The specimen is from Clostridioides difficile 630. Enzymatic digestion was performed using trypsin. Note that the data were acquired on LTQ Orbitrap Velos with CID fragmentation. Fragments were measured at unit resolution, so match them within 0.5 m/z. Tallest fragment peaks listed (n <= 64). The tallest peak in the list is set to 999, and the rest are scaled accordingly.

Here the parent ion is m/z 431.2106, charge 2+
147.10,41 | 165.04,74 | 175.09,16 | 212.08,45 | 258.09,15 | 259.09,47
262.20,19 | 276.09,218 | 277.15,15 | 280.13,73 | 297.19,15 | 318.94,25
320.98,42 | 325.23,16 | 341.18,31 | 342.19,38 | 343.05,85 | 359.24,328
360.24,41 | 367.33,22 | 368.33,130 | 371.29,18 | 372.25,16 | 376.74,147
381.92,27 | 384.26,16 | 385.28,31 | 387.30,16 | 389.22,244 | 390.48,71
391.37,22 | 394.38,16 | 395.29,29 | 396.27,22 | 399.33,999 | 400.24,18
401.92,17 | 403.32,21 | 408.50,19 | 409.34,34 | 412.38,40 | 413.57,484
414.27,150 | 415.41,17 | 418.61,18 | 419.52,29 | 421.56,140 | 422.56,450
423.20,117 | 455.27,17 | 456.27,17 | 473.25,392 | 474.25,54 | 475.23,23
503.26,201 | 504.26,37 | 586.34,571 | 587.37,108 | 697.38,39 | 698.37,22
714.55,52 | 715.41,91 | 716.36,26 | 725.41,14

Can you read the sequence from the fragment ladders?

Charge 2+ and m/z 431.2106 put the neutral mass of the precursor at 860.407 Da.

Here is the y series, read from the C-terminus and starting from water plus a proton (19.018):
y1 147.10: +128.08 = K/Q
y3 359.24: +212.14 = a gap (could be D + P, or L/I + V, in either order)
y4 473.25: +114.01 = N
y5 586.34: +113.09 = L/I
y6 714.55: +128.21 = K/Q
Step from the last y ion to MH+: 146.86 = a gap consistent with F, or M(+15.99)

b ions, from the N-terminus, starting at a proton (1.007):
b2 276.09: +275.08 = a gap (could be F + K/Q, or K/Q + M(+15.99), in either order)
b3 389.22: +113.13 = L/I
b4 503.26: +114.04 = N
b6 715.41: +212.15 = a gap (could be D + P, or L/I + V, in either order)
Gap between the last b ion and the whole peptide (MH+, less water): 127.99 = K/Q

So far the sequence reads (146.86 Da)(K/Q)LN(212.15 Da)(K/Q), with masses in place of the unread parts. Any L could be I.

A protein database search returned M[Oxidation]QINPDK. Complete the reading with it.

146.86: M[Oxidation], 147.035 by calculation
212.15: PD, 212.080 by calculation
Whole peptide: calculated 860.406 Da, measured 860.407.

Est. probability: 99%
Marked peaks: 147.10 -> y1 | 259.09 -> b2-NH3 | 276.09 -> b2 | 341.18 -> y3-H2O | 342.19 -> y3-NH3 | 359.24 -> y3 | 360.24 -> y3+i | 389.22 -> b3 | 422.56 -> p-H2O^2 | 473.25 -> y4 | 474.25 -> y4+i | 503.26 -> b4 | 504.26 -> b4+i | 586.34 -> y5 | 587.37 -> y5+i | 714.55 -> y6 | 715.41 -> b6 | 716.36 -> b6+i